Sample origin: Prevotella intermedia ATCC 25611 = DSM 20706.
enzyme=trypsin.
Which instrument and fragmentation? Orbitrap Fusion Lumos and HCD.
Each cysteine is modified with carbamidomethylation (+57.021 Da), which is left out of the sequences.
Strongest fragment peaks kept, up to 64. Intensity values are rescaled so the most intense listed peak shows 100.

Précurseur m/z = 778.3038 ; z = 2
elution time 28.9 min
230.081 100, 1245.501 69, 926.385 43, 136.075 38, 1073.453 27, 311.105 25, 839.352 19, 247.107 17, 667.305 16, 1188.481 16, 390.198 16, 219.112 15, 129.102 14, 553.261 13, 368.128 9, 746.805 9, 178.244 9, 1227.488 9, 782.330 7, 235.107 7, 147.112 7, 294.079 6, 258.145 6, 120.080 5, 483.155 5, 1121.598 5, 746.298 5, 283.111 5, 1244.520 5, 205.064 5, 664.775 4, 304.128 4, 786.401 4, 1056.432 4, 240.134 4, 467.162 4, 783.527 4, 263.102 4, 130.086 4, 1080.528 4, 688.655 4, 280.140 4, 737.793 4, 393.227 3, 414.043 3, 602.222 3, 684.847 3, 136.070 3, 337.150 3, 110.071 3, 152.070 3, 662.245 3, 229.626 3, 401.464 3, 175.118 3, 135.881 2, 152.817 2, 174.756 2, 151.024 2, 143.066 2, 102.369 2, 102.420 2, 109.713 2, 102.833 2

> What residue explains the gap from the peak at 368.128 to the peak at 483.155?
Difference 115.027, in line with asparagine (N) with deamidation (residue mass 115.027).

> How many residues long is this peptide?
A total of 13 residues.

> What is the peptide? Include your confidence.
- YM(ox)GN(deam)FSGDNYNEK [high, 99%]

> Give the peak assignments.
y(1) = 147.112, y(3) = 390.198, y(4) = 553.261, y(5) = 667.305, y(6) = 782.330, y(7) = 839.352, y(8) = 926.385, y(9) = 1073.453, y(10) = 1188.481, y(11) = 1245.501, b(2) = 311.105, b(3) = 368.128, b(4) = 483.155, y(1)-H2O = 129.102, y(1)-NH3 = 130.086, y(2)-H2O = 258.145, y(9)-NH3 = 1056.432, y(11)-H2O = 1227.488, b(2)-CH4SO = 247.107, b(3)-CH4SO = 304.128, a(2) = 283.111, internal M(ox)G = 205.064, internal FS = 235.107, internal N(deam)F = 263.102, internal M(ox)GN(deam)F = 467.162, F immonium = 120.080, Y immonium = 136.075